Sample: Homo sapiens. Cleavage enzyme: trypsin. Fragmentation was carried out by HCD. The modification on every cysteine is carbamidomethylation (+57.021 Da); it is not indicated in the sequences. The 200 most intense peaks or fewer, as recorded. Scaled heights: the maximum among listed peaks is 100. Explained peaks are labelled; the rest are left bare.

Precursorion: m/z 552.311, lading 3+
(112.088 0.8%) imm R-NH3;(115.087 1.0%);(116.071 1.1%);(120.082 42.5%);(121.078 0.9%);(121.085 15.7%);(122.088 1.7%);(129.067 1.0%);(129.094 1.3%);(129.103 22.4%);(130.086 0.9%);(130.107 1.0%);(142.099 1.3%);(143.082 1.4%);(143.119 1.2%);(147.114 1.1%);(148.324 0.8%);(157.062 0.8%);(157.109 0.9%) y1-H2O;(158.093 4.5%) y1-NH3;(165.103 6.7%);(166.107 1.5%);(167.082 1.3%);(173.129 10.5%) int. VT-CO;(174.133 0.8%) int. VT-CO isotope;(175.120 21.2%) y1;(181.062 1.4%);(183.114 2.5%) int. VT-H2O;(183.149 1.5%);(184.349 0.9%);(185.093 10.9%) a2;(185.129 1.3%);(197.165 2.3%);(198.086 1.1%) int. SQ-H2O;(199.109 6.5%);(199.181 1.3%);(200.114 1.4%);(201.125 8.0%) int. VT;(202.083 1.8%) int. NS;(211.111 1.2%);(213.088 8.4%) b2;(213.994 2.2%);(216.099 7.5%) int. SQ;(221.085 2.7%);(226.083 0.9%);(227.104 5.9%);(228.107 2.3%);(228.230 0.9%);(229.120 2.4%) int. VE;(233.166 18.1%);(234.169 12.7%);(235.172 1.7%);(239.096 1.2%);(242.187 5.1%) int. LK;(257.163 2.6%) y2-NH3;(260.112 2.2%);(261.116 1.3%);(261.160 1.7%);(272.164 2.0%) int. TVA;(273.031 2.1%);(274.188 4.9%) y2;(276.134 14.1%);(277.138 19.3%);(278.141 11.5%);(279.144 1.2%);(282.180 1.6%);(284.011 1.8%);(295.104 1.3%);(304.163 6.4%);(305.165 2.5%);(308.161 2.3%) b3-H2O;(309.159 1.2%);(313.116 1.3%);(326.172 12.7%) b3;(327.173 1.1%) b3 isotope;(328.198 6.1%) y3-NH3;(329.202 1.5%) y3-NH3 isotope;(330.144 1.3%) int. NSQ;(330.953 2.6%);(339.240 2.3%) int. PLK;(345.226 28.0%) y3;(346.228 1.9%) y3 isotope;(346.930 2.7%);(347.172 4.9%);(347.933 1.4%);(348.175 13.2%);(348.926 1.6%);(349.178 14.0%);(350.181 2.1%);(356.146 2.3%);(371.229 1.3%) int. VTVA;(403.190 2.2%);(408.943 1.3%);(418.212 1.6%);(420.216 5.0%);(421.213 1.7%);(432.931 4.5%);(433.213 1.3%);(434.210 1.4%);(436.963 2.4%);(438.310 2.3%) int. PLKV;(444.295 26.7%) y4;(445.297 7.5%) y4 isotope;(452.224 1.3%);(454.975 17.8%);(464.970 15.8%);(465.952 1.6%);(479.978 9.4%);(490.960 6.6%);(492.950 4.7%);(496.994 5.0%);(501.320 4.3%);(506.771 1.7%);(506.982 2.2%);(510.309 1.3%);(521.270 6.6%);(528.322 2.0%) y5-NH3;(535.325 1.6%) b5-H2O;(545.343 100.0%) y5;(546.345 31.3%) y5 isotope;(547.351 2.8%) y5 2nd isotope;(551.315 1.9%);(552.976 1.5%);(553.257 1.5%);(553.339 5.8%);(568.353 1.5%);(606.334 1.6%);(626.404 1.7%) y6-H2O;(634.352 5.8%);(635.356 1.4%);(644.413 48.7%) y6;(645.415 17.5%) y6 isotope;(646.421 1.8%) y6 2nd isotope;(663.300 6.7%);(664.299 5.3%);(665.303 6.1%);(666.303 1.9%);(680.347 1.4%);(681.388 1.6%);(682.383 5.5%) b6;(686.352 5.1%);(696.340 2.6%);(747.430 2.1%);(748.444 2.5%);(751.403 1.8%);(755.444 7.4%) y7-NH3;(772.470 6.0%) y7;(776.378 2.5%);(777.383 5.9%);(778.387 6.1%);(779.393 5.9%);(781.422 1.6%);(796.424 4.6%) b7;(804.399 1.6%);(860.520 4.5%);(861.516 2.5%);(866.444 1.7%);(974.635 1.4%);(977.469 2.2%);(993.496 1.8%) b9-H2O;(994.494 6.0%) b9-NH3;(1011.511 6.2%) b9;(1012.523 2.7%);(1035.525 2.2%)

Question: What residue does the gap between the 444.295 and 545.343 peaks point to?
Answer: The interval measures 101.048 and matches threonine (T), residue mass 101.048.

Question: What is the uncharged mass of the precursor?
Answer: Take the m/z, subtract 1.00728, multiply what remains by 3, and you get 1653.911 Da.

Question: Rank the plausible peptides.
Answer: {"DPLKVENSQVTVAVR": "near certain, 99%"}